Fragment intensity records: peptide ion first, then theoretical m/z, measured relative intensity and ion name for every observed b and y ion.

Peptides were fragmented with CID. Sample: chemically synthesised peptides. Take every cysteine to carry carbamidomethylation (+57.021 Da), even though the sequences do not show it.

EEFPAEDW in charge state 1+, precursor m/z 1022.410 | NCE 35
[
320.124 ... 6 [y2+]
406.161 ... 7 [b3+]
449.167 ... 12 [y3+]
503.214 ... 4 [b4+]
520.204 ... 8 [y4+]
574.251 ... 24 [b5+]
617.257 ... 999 [y5+]
703.293 ... 204 [b6+]
764.325 ... 436 [y6+]
818.320 ... 177 [b7+]
893.368 ... 2 [y7+]
]

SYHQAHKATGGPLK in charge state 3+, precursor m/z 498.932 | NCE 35
[
147.113 ... 31 [y1+]
179.128 ... 8 [y3++]
194.584 ... 1 [b3++]
236.150 ... 9 [y5++]
251.103 ... 69 [b2+]
260.197 ... 11 [y2+]
294.132 ... 3 [b5++]
322.192 ... 19 [y7++]
357.250 ... 35 [y3+]
362.662 ... 49 [b6++]
386.240 ... 222 [y8++]
388.162 ... 112 [b3+]
414.271 ... 74 [y4+]
426.709 ... 243 [b7++]
454.769 ... 127 [y9++]
462.228 ... 234 [b8++]
471.293 ... 219 [y5+]
512.752 ... 75 [b9++]
516.220 ... 64 [b4+]
541.262 ... 44 [b10++]
554.317 ... 229 [y11++]
569.773 ... 69 [b11++]
572.340 ... 158 [y6+]
587.257 ... 84 [b5+]
618.299 ... 71 [b12++]
622.847 ... 999 [y12++]
643.377 ... 326 [y7+]
674.841 ... 484 [b13++]
704.378 ... 39 [y13++]
724.316 ... 111 [b6+]
771.472 ... 59 [y8+]
852.411 ... 9 [b7+]
908.531 ... 4 [y9+]
923.448 ... 4 [b8+]
979.568 ... 14 [y10+]
1024.496 ... 8 [b9+]
1138.539 ... 1 [b11+]
]

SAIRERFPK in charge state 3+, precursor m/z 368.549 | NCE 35
[
147.113 ... 160 [y1+]
159.076 ... 300 [b2+]
196.121 ... 5 [y3++]
214.634 ... 11 [b4++]
244.166 ... 59 [y2+]
272.160 ... 24 [b3+]
274.171 ... 227 [y4++]
279.156 ... 8 [b5++]
338.692 ... 32 [y5++]
357.206 ... 724 [b6++]
391.234 ... 46 [y3+]
416.743 ... 241 [y6++]
428.262 ... 29 [b4+]
430.741 ... 698 [b7++]
473.285 ... 999 [y7++]
479.267 ... 621 [b8++]
508.804 ... 557 [y8++]
547.335 ... 22 [y4+]
557.304 ... 92 [b5+]
676.378 ... 4 [y5+]
713.405 ... 11 [b6+]
832.479 ... 1 [y6+]
]

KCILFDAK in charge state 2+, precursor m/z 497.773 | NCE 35
[
147.113 ... 55 [y1+]
218.150 ... 533 [y2+]
258.154 ... 28 [b4++]
289.133 ... 56 [b2+]
297.168 ... 15 [y5++]
331.688 ... 28 [b5++]
333.177 ... 75 [y3+]
389.202 ... 27 [b6++]
402.217 ... 49 [b3+]
424.720 ... 120 [b7++]
433.726 ... 128 [y7++]
480.245 ... 500 [y4+]
515.301 ... 55 [b4+]
593.329 ... 128 [y5+]
662.369 ... 79 [b5+]
706.413 ... 210 [y6+]
777.396 ... 999 [b6+]
848.433 ... 190 [b7+]
866.444 ... 722 [y7+]
]

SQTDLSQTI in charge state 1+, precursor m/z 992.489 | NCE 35
[
317.146 ... 20 [b3+]
361.208 ... 23 [y3+]
432.173 ... 53 [b4+]
448.240 ... 43 [y4+]
545.257 ... 451 [b5+]
561.324 ... 66 [y5+]
632.289 ... 275 [b6+]
676.351 ... 49 [y6+]
760.347 ... 509 [b7+]
777.399 ... 205 [y7+]
861.395 ... 999 [b8+]
905.457 ... 2 [y8+]
]